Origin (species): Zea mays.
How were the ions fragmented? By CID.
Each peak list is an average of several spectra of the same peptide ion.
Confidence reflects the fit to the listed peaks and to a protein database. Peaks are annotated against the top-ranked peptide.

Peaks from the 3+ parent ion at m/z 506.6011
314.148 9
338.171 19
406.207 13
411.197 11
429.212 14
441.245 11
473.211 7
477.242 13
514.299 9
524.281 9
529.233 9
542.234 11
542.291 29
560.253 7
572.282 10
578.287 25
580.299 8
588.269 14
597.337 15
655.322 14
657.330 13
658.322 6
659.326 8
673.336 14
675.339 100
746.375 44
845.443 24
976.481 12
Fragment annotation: b3-H2O (314.148); y6²⁺ (338.171); y3 (406.207); b4-H2O (411.197); b4 (429.212); internal-PIMV (441.245); internal-MPIM (473.211); y4 (477.242); a5 (514.299); b5-H2O (524.281); internal-PTAMQ (529.233); b5 (542.291); y5 (578.287); b6-H2O (655.322); y6-H2O (657.330); y6-NH3 (658.322); y12²⁺ (659.326); b6 (673.336); y6 (675.339); y7 (746.375); y8 (845.443); y9 (976.481)
Suggested sequence: ISMPIMVAPTAMQK 0.99
Backbone bonds with an ion: 9 of 13 | From protein: Glycolate oxidase 1 (GO1, A0A3L6E0R4)